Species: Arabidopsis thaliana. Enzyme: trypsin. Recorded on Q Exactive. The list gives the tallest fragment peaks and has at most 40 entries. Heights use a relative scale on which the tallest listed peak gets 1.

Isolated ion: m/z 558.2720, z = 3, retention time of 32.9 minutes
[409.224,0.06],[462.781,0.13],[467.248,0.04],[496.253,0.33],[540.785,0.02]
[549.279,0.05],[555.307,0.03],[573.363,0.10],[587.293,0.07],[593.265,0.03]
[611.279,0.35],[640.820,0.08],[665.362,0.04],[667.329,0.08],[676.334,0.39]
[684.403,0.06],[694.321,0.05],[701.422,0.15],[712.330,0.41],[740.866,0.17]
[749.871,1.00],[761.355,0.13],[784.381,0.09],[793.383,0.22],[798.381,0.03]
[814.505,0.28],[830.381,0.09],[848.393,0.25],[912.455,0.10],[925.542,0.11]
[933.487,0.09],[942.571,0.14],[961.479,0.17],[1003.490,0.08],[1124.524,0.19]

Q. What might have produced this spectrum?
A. SSFARPDSLTDSFSR
P(correct): 99%
Also possible: none close

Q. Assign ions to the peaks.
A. 409.224 = y3, 496.253 = y4, 611.279 = y5, 712.330 = y6, 912.455 = y8, 1124.524 = y10, 640.820 = y11++, 676.334 = y12++, 749.871 = y13++, 793.383 = y14++, 549.279 = b5, 761.355 = b7, 848.393 = b8, 961.479 = b9, 593.265 = y5-H2O, 694.321 = y6-H2O, 667.329 = y12-H2O++, 740.866 = y13-H2O++, 784.381 = y14-H2O++, 830.381 = b8-H2O, 933.487 = a9